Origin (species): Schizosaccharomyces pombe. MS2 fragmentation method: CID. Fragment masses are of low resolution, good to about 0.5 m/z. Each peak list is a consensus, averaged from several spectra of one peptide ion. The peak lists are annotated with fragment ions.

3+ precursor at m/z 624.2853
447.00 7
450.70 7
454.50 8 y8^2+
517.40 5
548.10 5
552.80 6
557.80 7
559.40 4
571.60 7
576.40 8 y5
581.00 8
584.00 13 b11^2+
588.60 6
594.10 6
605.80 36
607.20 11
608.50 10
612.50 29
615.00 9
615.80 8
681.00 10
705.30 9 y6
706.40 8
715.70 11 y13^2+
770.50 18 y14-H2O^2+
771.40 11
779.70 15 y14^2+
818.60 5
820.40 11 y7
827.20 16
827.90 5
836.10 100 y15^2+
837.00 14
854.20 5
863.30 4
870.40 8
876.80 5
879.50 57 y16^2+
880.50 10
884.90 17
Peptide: ISLQGHVDNSDEEGQDK
Probability correct: 99%
Calculated monoisotopic mass: 1869.8341 Da; Matched intensity: 46%; Backbone bonds with an ion: 8 of 16; Protein match: Uncharacterized RNA-binding protein C1827.05c (SPCC1827.05c, O74978); Order not fixed by the main ion series: G5-N9, E13-K17